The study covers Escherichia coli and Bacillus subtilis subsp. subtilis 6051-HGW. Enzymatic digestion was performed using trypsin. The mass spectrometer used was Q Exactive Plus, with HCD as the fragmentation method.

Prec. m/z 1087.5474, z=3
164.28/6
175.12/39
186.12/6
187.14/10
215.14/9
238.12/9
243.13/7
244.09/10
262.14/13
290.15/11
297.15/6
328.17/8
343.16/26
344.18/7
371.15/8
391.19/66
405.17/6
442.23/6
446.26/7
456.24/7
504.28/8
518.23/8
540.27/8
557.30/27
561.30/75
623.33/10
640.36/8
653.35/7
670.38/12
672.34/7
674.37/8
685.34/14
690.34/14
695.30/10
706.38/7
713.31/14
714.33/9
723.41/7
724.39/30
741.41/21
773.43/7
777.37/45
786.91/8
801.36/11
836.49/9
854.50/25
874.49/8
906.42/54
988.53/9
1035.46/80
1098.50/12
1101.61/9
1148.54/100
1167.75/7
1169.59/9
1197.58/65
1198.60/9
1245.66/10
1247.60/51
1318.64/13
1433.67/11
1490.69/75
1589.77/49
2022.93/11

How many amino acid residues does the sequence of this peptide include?
30 residues in total.

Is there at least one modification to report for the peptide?
No, none.

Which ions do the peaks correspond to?
175.12 = y1; 187.14 = a2; 215.14 = b2; 243.13 = internal-LE; 244.09 = internal-EN; 290.15 = y2; 328.17 = internal-PVM; 343.16 = internal-ENV; 344.18 = b3; 391.19 = y3; 456.24 = internal-LENV; 504.28 = y4; 518.23 = y9++; 540.27 = b5-NH3; 557.30 = b5; 561.30 = y5; 653.35 = b6-NH3; 670.38 = b6; 672.34 = y6-H2O; 690.34 = y6; 723.41 = b7-H2O; 724.39 = b7-NH3; 741.41 = b7; 777.37 = y7; 836.49 = b8-H2O; 854.50 = b8; 906.42 = y8; 1035.46 = y9; 1148.54 = y10; 1245.66 = b11; 1247.60 = y11; 1318.64 = y12; 1433.67 = y13; 1490.69 = y14; 1589.77 = y15

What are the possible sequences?
#1 TLENVLAIYNNPVMVVGDAVIEESEGITDR [high, 99%]

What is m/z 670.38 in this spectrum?
The peak at m/z 670.38 comes from b6, that is, the first 6 residues (TLENVL), charge 1+.

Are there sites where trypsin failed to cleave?
Zero missed sites.

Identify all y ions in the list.
y1, y2, y3, y4, y5, y6, y7, y8, y9, y10, y11, y12, y13, y14 and y15.

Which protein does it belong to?
Uncharacterized protein YxbC (yxbC, P46327, Bacillus subtilis), residues 51 to 80.